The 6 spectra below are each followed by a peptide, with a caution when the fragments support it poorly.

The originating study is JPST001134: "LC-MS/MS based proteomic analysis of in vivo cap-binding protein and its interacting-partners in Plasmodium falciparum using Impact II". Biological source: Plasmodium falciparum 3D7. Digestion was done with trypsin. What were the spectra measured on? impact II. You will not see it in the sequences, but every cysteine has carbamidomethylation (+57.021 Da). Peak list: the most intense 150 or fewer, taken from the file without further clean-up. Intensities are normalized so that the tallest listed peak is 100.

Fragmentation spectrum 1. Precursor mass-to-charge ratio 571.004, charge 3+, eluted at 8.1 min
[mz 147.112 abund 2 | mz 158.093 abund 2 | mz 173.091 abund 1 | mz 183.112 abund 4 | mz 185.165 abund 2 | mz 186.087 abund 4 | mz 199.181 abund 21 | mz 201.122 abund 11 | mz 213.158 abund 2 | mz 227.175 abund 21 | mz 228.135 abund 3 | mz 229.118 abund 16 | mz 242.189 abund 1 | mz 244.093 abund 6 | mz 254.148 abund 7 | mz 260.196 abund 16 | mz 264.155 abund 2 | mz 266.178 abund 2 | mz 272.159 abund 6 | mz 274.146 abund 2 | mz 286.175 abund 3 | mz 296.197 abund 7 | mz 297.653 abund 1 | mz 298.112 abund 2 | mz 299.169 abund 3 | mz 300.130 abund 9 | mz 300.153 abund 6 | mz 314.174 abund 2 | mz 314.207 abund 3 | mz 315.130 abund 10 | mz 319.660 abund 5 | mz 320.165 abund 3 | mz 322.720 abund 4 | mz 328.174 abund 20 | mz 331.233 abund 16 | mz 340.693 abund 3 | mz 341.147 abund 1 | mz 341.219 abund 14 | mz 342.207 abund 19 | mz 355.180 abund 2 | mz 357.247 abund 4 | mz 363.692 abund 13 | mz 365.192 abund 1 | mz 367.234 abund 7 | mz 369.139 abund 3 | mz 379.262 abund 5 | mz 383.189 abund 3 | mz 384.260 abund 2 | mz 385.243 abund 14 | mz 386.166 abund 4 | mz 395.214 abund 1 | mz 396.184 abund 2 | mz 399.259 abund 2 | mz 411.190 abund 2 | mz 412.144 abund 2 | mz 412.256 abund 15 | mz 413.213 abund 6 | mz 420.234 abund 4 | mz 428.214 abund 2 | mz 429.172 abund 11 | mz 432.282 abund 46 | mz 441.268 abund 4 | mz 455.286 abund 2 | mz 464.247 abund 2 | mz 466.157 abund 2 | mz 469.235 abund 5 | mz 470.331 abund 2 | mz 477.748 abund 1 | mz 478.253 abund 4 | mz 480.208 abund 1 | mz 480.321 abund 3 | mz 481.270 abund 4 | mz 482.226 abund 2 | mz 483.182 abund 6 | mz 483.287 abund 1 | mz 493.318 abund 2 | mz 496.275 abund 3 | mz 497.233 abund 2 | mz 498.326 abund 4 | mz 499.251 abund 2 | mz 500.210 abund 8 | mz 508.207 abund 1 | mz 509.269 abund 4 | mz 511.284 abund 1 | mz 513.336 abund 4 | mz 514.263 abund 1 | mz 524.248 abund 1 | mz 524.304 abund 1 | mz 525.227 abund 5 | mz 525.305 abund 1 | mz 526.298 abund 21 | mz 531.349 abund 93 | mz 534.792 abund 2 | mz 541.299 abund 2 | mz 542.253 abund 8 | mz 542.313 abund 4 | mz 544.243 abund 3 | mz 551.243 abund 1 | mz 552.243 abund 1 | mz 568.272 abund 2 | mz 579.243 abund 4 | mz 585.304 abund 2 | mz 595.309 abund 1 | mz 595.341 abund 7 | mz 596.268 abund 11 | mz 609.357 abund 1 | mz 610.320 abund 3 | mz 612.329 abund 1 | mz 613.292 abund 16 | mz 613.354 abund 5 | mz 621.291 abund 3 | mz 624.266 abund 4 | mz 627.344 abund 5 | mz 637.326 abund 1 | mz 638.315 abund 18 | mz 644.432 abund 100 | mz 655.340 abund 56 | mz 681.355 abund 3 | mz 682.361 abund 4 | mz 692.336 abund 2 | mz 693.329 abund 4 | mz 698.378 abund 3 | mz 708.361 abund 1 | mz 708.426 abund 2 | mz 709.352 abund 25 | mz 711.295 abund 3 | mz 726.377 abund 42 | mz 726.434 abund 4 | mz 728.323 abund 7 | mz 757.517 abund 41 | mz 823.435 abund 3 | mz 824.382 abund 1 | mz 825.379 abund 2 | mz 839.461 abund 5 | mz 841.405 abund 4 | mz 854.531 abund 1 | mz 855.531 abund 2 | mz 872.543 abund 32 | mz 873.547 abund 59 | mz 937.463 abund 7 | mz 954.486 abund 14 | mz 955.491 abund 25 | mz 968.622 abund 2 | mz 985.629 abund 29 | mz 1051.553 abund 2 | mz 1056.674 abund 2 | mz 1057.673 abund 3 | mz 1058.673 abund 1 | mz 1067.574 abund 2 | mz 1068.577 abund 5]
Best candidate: ILNANEALDLLVTAIK
Confidence: firm
Theoretical neutral mass: 1709.9927 Da
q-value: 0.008
Precursor neutral mass: 1709.990 Da
What each peak is:
147.112  y1
260.196  y2
331.233  y3
432.282  y4
531.349  y5
266.178  y5++
644.432  y6
322.720  y6++
757.517  y7
379.262  y7++
872.543  y8
985.629  y9
493.318  y9++
1056.674  y10
227.175  b2
341.219  b3
412.256  b4
526.298  b5
655.340  b6
726.377  b7
839.461  b8
954.486  b9
1067.574  b10
314.207  y3-NH3
513.336  y5-H2O
854.531  y8-H2O
509.269  b5-NH3
637.326  b6-H2O
638.315  b6-NH3
708.361  b7-H2O
709.352  b7-NH3
937.463  b9-NH3
199.181  a2
384.260  a4
627.344  a6
698.378  a7
158.093  internal NA-CO
173.091  internal TA
183.112  internal VT-H2O
185.165  internal LV-CO
186.087  internal NA
201.122  internal VT
213.158  internal LV
228.135  internal LN
229.118  internal LD
244.093  internal NE
254.148  internal VTA-H2O
272.159  internal VTA
286.175  internal TAI
299.169  internal LNA
300.130  internal NAN
300.153  internal ALD
315.130  internal ANE
385.243  internal LVTA
386.166  internal ANEA
413.213  internal LNAN
428.214  internal NEAL
429.172  internal NANE
441.268  internal DLLV
455.286  internal LDLL

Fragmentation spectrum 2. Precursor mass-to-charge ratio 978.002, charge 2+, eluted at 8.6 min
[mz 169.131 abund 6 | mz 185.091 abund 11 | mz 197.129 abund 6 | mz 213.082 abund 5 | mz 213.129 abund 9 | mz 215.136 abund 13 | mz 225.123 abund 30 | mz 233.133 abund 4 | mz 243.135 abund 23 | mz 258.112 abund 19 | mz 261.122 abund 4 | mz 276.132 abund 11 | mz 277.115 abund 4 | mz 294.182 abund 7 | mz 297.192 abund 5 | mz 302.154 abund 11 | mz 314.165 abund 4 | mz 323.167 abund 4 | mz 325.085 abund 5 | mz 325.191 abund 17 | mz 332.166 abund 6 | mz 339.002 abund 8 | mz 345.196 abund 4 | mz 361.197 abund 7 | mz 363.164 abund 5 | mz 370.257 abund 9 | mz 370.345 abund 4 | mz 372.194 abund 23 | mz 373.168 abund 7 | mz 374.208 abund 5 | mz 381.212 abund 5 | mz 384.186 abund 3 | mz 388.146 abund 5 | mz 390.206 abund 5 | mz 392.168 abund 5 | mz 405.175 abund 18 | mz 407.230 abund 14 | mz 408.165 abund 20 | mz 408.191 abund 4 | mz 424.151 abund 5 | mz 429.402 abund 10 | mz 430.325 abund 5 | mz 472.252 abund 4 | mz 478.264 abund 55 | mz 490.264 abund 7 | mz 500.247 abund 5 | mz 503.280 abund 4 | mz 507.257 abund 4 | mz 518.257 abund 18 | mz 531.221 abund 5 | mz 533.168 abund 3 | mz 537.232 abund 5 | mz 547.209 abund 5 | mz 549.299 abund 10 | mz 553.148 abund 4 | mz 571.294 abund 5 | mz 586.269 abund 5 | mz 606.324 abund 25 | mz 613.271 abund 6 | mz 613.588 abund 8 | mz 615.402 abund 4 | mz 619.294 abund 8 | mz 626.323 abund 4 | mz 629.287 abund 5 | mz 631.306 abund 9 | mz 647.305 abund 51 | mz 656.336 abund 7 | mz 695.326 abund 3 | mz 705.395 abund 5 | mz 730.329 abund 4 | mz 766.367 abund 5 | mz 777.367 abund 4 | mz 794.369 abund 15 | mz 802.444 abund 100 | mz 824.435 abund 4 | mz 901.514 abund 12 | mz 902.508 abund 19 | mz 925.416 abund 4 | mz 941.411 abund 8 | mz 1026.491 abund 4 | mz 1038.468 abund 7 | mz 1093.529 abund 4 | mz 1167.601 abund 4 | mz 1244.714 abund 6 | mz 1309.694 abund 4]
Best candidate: [+42.0106]-LSFQEFM[+15.9949]IVPVGAPSFK
Confidence: good
Theoretical neutral mass: 1953.9910 Da
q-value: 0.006
Precursor neutral mass: 1953.989 Da
What each peak is:
294.182  y2
381.212  y3
478.264  y4
549.299  y5
606.324  y6
705.395  y7
802.444  y8
901.514  y9
243.135  b2
390.206  b3
518.257  b4
647.305  b5
794.369  b6
941.411  b7
225.123  b2-H2O
372.194  b3-H2O
500.247  b4-H2O
629.287  b5-H2O
215.136  a2
490.264  a4
185.091  internal PS
197.129  internal VP
276.132  internal FQ
363.164  internal SFQ
405.175  internal FQE
424.151  internal EFM[+15.9949]

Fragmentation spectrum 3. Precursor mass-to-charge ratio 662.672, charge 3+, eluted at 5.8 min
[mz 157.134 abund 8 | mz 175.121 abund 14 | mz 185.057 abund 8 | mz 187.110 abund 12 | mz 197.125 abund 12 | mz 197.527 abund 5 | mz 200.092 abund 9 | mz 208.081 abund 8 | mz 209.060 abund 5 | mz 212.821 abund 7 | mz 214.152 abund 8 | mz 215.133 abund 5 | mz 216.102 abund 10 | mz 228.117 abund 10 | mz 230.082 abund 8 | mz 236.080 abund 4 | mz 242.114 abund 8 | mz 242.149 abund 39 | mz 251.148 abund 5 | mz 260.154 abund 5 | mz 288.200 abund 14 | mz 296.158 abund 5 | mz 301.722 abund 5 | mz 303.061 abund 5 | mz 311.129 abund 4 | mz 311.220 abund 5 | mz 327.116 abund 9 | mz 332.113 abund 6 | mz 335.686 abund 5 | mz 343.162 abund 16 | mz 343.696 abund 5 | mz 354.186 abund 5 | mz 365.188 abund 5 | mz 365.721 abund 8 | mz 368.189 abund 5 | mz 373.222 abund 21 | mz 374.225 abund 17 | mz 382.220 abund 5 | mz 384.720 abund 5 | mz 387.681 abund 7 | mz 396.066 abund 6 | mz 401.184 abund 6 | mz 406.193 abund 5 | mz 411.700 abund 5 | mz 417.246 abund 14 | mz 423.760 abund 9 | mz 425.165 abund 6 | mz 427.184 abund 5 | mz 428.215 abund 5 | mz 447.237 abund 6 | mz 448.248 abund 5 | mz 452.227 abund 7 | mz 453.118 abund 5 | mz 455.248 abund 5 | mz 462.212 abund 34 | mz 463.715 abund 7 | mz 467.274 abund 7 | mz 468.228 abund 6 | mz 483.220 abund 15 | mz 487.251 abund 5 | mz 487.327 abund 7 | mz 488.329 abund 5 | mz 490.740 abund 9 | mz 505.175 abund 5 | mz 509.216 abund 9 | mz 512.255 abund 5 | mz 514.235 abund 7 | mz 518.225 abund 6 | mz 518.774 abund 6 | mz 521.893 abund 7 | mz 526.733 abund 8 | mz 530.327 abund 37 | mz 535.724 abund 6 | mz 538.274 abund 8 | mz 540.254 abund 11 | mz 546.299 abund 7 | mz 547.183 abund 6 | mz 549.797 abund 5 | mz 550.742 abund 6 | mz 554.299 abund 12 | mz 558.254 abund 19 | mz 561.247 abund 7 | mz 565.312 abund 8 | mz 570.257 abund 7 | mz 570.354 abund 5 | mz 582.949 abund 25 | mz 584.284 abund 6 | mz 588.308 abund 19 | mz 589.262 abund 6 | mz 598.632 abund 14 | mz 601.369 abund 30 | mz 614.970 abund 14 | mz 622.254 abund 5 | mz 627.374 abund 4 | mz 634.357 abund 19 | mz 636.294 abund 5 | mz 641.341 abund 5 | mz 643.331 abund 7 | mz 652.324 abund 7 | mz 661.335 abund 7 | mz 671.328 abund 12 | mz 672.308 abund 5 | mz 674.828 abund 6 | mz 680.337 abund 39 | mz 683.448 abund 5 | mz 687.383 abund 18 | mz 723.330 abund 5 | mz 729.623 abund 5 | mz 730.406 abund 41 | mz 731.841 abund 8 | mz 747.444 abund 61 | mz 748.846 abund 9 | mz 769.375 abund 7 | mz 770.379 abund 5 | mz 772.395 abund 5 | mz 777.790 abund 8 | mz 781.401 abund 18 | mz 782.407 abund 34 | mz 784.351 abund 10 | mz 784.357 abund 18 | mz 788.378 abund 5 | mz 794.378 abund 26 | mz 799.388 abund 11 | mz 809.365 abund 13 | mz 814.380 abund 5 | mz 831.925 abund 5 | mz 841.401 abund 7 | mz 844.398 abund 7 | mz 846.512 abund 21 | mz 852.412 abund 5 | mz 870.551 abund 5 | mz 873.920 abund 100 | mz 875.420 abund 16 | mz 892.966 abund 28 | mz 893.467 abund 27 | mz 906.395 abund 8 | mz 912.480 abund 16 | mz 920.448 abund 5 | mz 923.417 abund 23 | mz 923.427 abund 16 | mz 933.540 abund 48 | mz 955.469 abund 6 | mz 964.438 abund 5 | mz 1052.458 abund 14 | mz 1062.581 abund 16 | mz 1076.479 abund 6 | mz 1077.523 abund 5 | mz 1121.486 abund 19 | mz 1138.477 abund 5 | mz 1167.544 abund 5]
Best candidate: HINSIDNEESVIM[+15.9949]NILK at M+1
Confidence: firm
Theoretical neutral mass: 1983.9935 Da
Precursor neutral mass: 1984.994 Da (M+1 peak)
What each peak is:
487.327  y4
634.357  y5
747.444  y6
846.512  y7
423.760  y7++
933.540  y8
467.274  y8++
1062.581  y9
251.148  b2
365.188  b3
452.227  b4
565.312  b5
680.337  b6
794.378  b7
923.417  b8
462.212  b8++
1052.458  b9
526.733  b9++
570.257  b10++
683.448  y6-CH4SO
730.406  y6-NH3
906.395  b8-NH3
518.225  b9-NH3++
1121.486  b10-H2O
561.247  b10-H2O++
343.162  internal IDN

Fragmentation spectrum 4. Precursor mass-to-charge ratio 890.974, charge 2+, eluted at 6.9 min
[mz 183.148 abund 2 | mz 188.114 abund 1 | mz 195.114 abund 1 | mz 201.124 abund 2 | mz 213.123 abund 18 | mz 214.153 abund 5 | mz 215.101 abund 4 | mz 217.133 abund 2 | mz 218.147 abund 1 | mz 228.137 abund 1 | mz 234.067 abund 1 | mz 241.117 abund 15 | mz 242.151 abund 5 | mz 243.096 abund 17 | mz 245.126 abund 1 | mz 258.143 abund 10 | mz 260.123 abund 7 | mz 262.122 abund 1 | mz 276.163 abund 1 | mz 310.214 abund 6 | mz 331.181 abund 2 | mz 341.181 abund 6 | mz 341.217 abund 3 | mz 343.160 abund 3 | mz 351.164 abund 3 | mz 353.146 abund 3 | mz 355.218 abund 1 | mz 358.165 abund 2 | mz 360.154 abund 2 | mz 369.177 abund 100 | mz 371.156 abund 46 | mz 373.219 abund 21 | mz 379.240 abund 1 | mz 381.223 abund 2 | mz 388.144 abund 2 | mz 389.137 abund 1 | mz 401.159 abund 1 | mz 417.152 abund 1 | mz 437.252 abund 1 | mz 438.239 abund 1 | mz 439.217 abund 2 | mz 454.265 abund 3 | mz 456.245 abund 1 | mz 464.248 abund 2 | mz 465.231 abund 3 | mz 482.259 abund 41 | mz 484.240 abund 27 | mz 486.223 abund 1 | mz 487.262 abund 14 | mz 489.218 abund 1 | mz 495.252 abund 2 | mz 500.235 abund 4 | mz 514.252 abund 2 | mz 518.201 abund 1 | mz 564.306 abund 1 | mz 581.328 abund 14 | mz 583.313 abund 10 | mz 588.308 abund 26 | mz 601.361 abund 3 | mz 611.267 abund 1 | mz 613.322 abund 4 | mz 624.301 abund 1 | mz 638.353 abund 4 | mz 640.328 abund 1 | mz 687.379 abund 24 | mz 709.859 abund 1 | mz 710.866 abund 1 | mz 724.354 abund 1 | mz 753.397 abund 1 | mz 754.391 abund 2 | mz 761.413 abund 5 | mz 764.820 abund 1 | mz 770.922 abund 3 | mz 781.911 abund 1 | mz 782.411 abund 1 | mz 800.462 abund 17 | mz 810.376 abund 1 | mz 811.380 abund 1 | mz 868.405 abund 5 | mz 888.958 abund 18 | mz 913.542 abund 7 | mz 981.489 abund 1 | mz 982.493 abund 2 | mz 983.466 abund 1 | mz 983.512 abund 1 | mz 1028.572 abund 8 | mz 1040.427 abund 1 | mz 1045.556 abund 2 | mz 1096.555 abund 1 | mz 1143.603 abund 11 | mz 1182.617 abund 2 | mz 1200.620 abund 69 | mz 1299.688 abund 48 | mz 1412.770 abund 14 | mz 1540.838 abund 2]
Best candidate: [+26.0157]-DVQIVGDDLLVTNPTR
Confidence: fair
Precursor neutral mass: 1779.933 Da
What each peak is:
276.163  y2
373.219  y3
487.262  y4
588.308  y5
687.379  y6
800.462  y7
913.542  y8
1028.572  y9
1143.603  y10
1200.620  y11
1299.688  y12
1412.770  y13
1540.838  y14
770.922  y14++
241.117  b2
369.177  b3
482.259  b4
581.328  b5
638.353  b6
868.405  b8
981.489  b9
1182.617  y11-H2O
351.164  b3-H2O
464.248  b4-H2O
465.231  b4-NH3
564.306  b5-NH3
213.123  a2
341.181  a3
454.265  a4
201.124  internal VT
214.153  internal QI-CO
242.151  internal QI
341.217  internal VQI
982.493  b9 M+1

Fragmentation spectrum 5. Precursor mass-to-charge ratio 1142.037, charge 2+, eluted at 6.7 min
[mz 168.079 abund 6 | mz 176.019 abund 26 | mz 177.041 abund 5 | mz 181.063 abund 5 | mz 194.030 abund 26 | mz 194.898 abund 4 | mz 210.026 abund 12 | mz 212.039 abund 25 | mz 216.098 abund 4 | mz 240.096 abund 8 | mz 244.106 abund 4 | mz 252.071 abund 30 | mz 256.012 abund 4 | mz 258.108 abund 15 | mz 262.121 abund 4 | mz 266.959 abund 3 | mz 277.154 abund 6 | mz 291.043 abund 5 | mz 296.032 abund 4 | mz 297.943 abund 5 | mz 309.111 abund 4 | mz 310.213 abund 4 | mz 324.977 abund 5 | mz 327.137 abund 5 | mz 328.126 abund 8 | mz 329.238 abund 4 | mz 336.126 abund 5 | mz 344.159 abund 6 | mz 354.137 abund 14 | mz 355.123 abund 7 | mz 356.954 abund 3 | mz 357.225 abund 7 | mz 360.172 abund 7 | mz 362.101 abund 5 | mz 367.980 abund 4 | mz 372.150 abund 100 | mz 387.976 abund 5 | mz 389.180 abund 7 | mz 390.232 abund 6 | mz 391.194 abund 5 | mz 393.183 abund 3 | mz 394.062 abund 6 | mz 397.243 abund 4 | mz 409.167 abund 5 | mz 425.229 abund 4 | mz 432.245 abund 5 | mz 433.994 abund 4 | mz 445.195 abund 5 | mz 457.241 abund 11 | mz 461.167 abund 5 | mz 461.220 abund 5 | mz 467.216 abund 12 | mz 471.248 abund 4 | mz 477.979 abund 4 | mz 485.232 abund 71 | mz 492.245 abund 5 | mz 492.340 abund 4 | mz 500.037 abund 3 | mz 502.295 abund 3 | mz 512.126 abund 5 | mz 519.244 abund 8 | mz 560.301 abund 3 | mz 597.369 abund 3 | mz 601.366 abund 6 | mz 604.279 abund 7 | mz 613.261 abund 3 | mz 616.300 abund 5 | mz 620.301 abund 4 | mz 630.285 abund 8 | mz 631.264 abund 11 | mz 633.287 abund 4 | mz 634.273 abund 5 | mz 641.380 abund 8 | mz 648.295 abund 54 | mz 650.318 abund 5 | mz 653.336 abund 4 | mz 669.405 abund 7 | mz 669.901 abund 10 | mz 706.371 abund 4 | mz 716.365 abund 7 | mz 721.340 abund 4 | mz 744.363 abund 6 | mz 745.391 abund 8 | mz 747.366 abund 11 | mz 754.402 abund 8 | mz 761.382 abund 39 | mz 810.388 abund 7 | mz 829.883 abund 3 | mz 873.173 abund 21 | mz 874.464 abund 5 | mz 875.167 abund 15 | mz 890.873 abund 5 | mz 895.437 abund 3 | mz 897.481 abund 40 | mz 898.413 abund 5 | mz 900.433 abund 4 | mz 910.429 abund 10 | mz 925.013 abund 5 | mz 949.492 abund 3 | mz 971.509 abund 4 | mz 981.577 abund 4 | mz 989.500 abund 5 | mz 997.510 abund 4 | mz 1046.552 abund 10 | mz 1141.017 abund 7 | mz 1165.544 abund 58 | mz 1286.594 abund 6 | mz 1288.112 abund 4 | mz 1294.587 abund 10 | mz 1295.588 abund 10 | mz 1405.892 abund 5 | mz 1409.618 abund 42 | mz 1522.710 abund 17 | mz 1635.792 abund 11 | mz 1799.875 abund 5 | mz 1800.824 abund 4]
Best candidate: [+42.0106]-NTNIYLIDEPSAYLDSEQR
Confidence: good
Theoretical neutral mass: 2282.0703 Da
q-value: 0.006
Precursor neutral mass: 2282.059 Da
What each peak is:
519.244  y4
634.273  y5
747.366  y6
910.429  y7
1165.544  y10
1294.587  y11
1409.618  y12
1522.710  y13
1635.792  y14
258.108  b2
372.150  b3
485.232  b4
648.295  b5
761.382  b6
874.464  b7
989.500  b8
240.096  b2-H2O
354.137  b3-H2O
355.123  b3-NH3
467.216  b4-H2O
630.285  b5-H2O
631.264  b5-NH3
744.363  b6-NH3
344.159  a3
457.241  a4
620.301  a5
216.098  internal TN
277.154  internal IY
391.194  internal NIY
492.245  internal TNIY
1295.588  y11 M+1

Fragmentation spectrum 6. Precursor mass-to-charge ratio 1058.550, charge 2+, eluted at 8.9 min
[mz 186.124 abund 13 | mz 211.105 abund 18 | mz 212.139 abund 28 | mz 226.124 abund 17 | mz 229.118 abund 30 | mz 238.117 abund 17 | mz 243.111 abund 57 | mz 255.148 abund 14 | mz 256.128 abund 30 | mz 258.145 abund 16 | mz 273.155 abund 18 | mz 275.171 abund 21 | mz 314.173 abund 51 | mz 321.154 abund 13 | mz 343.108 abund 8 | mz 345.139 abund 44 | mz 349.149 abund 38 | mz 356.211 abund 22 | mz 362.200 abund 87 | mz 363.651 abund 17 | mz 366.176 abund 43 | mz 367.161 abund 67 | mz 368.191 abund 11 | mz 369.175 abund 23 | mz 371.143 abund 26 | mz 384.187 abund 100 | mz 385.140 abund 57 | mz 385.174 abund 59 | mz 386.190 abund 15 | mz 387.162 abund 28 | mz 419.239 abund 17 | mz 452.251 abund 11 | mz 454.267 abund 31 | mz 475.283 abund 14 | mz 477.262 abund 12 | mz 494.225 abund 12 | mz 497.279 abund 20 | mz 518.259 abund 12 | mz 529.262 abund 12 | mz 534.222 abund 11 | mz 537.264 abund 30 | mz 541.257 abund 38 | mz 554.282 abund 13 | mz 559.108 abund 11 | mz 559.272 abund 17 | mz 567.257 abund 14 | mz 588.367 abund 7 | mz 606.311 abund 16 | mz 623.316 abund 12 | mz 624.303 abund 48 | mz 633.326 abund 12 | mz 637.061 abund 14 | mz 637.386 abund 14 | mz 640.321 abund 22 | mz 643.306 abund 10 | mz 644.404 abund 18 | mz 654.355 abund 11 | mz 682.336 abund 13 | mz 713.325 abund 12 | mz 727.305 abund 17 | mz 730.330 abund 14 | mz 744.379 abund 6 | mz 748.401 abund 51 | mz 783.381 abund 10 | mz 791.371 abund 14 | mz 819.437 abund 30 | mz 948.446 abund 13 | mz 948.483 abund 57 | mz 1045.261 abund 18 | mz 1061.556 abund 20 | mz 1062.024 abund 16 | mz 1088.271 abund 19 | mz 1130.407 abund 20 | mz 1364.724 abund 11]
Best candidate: [+42.0106]-VNQIGSITEAIEACLLSQK
Confidence: good
Theoretical neutral mass: 2115.0882 Da
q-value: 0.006
Precursor neutral mass: 2115.085 Da
What each peak is:
275.171  y2
362.200  y3
475.283  y4
588.367  y5
748.401  y6
819.437  y7
948.483  y8
1061.556  y9
256.128  b2
384.187  b3
497.279  b4
554.282  b5
258.145  y2-NH3
238.117  b2-H2O
366.176  b3-H2O
367.161  b3-NH3
537.264  b5-NH3
623.316  b6-H2O
624.303  b6-NH3